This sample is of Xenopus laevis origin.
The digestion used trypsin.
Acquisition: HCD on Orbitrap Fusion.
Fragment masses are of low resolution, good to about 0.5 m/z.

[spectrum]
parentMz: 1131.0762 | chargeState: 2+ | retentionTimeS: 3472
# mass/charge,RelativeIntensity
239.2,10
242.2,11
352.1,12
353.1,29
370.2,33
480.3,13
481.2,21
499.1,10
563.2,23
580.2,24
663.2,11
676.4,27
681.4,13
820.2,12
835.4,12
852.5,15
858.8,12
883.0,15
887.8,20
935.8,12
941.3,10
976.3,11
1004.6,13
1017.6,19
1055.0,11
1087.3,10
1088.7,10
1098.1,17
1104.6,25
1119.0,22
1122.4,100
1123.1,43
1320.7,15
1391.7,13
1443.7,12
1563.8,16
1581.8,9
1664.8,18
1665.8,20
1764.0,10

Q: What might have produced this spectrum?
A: QQLQVTGDASESPEDIFIRK
P(correct): 0.99

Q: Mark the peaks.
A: 239.2 b2-H2O; 352.1 b3-H2O; 353.1 b3-NH3; 370.2 b3; 480.3 b4-H2O; 481.2 b4-NH3; 563.2 y4; 580.2 b5-NH3; 676.4 y5; 681.4 b6-NH3; 852.5 b8-H2O; 941.3 b9; 1017.6 y8; 1104.6 y9; 1122.4 p-H2O++; 1320.7 y11; 1391.7 y12; 1563.8 y14; 1664.8 y15; 1665.8 y15 M+1; 1764.0 y16

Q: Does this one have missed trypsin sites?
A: 1; cleavage was missed after R19.